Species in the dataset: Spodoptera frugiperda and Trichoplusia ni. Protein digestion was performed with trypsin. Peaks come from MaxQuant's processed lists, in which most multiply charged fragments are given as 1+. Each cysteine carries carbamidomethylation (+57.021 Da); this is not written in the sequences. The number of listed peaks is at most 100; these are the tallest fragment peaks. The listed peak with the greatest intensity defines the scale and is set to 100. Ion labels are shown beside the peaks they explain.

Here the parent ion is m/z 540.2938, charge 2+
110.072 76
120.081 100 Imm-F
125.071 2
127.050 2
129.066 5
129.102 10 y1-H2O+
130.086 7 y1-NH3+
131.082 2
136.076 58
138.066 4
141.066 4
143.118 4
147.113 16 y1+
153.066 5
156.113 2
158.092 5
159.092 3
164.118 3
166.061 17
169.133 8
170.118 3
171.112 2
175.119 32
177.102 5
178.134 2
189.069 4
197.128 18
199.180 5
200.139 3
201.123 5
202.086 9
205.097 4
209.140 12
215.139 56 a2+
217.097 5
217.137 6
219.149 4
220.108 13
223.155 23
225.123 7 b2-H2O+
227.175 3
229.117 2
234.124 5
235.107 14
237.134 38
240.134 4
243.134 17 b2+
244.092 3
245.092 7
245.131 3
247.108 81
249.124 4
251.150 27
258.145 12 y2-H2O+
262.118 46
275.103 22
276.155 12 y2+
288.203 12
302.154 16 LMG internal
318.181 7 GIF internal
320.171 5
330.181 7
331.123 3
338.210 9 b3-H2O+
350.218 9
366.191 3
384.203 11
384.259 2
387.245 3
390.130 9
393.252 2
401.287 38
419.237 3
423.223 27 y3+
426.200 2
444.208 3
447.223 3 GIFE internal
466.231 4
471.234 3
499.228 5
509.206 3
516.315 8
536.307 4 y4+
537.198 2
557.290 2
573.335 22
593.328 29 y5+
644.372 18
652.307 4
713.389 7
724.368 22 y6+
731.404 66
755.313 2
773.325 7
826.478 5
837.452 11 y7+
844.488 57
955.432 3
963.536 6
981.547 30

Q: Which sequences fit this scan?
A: ELLMGIFEK
Conf.: 99%

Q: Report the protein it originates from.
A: RNA helicase (LOC118281599, A0A2H1W8U6, Spodoptera frugiperda), residues 68 to 76; number of other genes with the same peptide: 1.

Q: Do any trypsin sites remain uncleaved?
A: There are none.